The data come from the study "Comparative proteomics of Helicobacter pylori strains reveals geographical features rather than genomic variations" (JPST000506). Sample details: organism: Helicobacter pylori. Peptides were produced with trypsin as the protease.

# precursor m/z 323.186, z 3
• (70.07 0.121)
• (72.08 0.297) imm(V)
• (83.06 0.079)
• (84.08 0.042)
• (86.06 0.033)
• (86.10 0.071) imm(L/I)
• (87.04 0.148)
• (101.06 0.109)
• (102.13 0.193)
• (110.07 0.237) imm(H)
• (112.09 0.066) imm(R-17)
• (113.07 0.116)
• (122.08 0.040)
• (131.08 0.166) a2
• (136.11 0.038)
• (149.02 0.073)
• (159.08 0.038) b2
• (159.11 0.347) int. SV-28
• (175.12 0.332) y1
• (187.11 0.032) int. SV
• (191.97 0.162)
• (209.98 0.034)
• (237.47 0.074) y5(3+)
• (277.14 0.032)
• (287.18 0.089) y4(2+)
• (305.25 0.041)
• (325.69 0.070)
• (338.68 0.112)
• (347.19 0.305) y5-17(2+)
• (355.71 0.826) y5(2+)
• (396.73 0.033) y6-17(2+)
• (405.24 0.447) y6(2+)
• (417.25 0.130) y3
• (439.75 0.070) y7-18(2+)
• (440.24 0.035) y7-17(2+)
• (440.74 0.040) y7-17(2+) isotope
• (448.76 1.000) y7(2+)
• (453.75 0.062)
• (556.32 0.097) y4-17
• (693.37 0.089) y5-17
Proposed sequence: ASVHRLER
ID confidence: 0.99
Modified residues: none
Calculated mass: 966.5359 Da
From protein: Small ribosomal subunit protein bS1 (rpsA, P56008)
Protein positions: 522-529
Organism: Helicobacter pylori
Observed mass: 966.536 Da
Residues whose order the peaks leave open: L6-E7